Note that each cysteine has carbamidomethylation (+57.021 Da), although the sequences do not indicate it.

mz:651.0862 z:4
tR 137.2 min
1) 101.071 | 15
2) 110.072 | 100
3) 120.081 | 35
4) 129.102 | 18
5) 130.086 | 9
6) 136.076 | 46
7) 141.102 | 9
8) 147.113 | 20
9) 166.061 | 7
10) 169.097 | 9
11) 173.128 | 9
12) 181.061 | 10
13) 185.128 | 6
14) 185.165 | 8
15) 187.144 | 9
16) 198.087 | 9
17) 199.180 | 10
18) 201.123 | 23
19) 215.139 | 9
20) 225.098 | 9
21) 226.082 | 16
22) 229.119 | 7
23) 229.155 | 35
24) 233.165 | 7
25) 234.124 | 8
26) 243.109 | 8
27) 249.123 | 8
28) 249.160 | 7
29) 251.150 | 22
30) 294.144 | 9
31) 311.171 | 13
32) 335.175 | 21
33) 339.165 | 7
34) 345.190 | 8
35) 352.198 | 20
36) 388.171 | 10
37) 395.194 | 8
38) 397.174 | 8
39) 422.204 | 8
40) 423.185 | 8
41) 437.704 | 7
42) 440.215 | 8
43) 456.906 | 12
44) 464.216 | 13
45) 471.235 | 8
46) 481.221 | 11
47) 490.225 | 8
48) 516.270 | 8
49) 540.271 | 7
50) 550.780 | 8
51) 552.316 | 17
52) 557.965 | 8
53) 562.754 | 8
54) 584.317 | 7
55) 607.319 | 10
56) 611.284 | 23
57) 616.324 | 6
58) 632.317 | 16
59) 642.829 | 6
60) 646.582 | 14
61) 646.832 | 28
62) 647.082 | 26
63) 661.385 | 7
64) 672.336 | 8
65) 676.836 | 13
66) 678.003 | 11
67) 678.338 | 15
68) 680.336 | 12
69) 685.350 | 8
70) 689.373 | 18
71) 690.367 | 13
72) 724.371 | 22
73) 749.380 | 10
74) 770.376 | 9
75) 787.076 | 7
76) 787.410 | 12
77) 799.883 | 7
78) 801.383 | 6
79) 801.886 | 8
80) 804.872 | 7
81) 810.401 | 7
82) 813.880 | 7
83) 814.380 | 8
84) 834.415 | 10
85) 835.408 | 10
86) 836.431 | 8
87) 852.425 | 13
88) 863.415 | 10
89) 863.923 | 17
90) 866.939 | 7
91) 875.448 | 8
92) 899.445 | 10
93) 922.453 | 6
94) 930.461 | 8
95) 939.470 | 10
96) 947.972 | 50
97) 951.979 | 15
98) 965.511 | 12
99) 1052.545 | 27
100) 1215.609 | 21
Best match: QNLTLHPASSSLHYSLQLFEGMK - high, 99%
Modified residues: none
Formula: C116H181N31O35S
Calculated monoisotopic mass: 2600.3057 Da
Precursor error: +3.8 ppm
Explained intensity: 68%
Cleavages seen: 16 of 22
Precursor neutral mass: 2600.316 Da
Fragment annotation: 101.071 a1, 110.072 imm H, 120.081 imm F, 129.102 y1-H2O, 130.086 y1-NH3, 136.076 imm Y, 141.102 internal PA-CO, 147.113 y1, 169.097 internal PA, 173.128 internal SL-CO, 187.144 internal LT-CO, 201.123 internal SL, 215.139 internal LT, 225.098 b2-H2O, 226.082 b2-NH3, 243.109 b2, 251.150 internal LH, 335.175 y3, 339.165 b3-NH3, 345.190 b6-H2O++, 352.198 internal TLH, 440.215 b4-NH3, 464.216 y4, 516.270 b10-H2O++, 552.316 b5-H2O, 611.284 y5, 616.324 b12-H2O++, 632.317 y17+++, 646.582 p-H2O++++, 646.832 p-NH3++++, 647.082 p-NH3++++ M+1, 676.836 y11++, 678.003 y18+++, 678.338 y18+++ M+1, 685.350 b13-NH3++, 689.373 b6-H2O, 724.371 y6, 749.380 y20+++, 787.076 y21+++, 787.410 b7-NH3, 810.401 b15-NH3++, 834.415 y7-H2O, 835.408 y7-NH3, 852.425 y7, 863.923 y15++, 866.939 b16-NH3++, 875.448 b16++, 899.445 y16++, 939.470 b17++, 947.972 y17++, 965.511 y8, 1052.545 y9, 1215.609 y10

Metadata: Species sampled: Homo sapiens. Fragmentation was carried out by HCD.